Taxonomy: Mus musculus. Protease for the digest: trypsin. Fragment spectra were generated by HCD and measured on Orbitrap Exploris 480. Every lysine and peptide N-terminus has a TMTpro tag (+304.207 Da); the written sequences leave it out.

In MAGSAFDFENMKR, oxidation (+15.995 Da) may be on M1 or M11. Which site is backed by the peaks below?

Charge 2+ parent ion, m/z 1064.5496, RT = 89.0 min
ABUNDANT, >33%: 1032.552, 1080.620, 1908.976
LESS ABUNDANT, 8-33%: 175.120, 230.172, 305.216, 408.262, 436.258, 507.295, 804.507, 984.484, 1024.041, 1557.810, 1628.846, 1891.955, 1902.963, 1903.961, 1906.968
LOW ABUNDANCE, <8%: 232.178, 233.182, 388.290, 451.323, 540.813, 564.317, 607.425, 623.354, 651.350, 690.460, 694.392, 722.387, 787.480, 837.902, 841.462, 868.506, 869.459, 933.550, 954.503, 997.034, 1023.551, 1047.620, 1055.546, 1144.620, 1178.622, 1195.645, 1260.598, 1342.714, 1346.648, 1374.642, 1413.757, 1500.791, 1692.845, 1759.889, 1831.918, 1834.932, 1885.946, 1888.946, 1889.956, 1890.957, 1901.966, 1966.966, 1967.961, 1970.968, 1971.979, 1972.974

So it is M11: MAGSAFDFENM[+15.9949]KR. Placement on M11 fits b1 at 436.258, b2 at 507.295 and b7 at 984.484; placement on M1 does not.

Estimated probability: 99%
Assigned peaks: 175.120 [y1], 305.216 [intact tag], 408.262 [a1], 436.258 [b1], 507.295 [b2], 564.317 [b3], 607.425 [y2], 623.354 [a4], 651.350 [b4], 690.460 [y3-CH4SO], 694.392 [a5], 722.387 [b5], 804.507 [y4-CH4SO], 841.462 [a6], 868.506 [y4], 869.459 [b6], 933.550 [y5-CH4SO], 984.484 [b7], 1032.552 [precursor-CH4SO(2+)], 1055.546 [precursor-H2O(2+)], 1080.620 [y6-CH4SO], 1144.620 [y6], 1195.645 [y7-CH4SO], 1260.598 [b9], 1342.714 [y8-CH4SO], 1346.648 [a10], 1374.642 [b10], 1413.757 [y9-CH4SO], 1500.791 [y10-CH4SO], 1557.810 [y11-CH4SO], 1628.846 [y12-CH4SO], 1692.845 [y12]